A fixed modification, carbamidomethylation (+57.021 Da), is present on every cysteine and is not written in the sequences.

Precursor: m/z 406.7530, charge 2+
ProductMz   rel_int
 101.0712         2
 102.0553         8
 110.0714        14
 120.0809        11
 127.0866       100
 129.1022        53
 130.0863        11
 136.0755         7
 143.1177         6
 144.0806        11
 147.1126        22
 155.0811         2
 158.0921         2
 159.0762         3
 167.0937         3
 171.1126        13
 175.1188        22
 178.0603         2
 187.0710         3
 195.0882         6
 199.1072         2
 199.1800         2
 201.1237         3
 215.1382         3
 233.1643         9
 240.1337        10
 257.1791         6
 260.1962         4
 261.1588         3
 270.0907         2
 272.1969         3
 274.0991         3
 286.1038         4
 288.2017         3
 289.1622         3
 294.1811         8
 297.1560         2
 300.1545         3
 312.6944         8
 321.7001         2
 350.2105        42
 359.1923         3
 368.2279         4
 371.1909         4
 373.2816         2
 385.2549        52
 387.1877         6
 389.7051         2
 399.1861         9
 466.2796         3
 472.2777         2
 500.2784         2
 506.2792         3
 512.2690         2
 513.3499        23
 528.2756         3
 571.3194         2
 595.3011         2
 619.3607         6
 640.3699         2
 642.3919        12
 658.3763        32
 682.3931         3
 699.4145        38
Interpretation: LGEKPLR
Est. probability: 99%
Mods: none
Calculated mass: 811.4916 Da
Share of listed intensity explained: 38%
From protein: Extended synaptotagmin-1 (Esyt1, Q3U7R1)
Organism: Mus musculus
Specificity: one end was not made by the enzyme
Order not shown by the fragments: none
Peaks accounted for:
102.0553 → Imm-E
143.1177 → a2
158.0921 → y1-17
171.1126 → b2
175.1188 → y1
257.1791 → y4^2+
288.2017 → y2
300.1545 → b3
312.6944 → y5-18^2+
321.7001 → y5^2+
350.2105 → y6^2+
368.2279 → y3-17
385.2549 → y3
513.3499 → y4
642.3919 → y5
682.3931 → y6-17
699.4145 → y6

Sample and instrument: The sample is from Mus musculus. Conditions of this sample: genotype: wild type; material: lung; extract: integral membrane fraction (carbonate-extracted); time: adult. Proteolysis was carried out with trypsin.